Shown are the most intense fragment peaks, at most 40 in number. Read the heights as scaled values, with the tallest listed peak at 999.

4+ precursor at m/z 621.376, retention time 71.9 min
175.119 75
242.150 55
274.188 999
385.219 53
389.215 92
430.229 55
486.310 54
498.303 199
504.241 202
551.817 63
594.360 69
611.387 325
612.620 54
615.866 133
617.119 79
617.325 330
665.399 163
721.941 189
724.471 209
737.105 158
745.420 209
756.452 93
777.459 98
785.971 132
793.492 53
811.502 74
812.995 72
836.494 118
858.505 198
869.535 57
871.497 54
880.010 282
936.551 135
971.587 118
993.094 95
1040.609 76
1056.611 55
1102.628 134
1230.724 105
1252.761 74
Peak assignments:
175.12 y1 +R
274.19 y2 +V
389.22 y3 +D
504.24 y4 +D
617.33 y5 +I
745.42 y6 +K
858.51 y7 +L
971.59 y8 +I
1102.63 y9 +M
551.82 y9++
1230.72 y10 +K
615.87 y10++
665.40 y11++ +V
721.94 y12++ +L
785.97 y13++ +Q
836.49 y14++ +T
880.01 y15++ +S
936.55 y16++ +L
993.09 y17++ +L
385.22 b3 +KQQ
498.30 b4 +I
611.39 b5 +L
724.47 b6 +L
811.50 b7 +S
1040.61 b9 +TQ
1252.76 b11 +LV
756.45 b13++ +KM
813.00 b14++ +I
869.54 b15++ +L
737.11 b19+++
777.46 y13-NH3++
871.50 y15-NH3++
594.36 b5-NH3
793.49 b7-H2O
617.12 prec-NH3++++
242.15 internal QI
430.23 internal LSTQ
486.31 internal KMIL
Candidate sequences:
1) KQQILLSTQLVKMILKIDDVR (0.99)
Mods: none | Share of listed intensity explained: 98% | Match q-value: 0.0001 | Measured neutral mass: 2481.475 Da | Residues the ladder does not order: K1-Q3

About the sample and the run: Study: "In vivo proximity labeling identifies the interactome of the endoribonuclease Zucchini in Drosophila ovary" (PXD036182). Organism: Drosophila melanogaster. Sample conditions: material: ovary; genotype: transgenic Zucchini-TurboID; treatment: bait: Zucchini-TurboID; extract: streptavidin-enriched biotinylated peptides. The protease used was trypsin. Spectra were recorded on Orbitrap Eclipse using HCD fragmentation.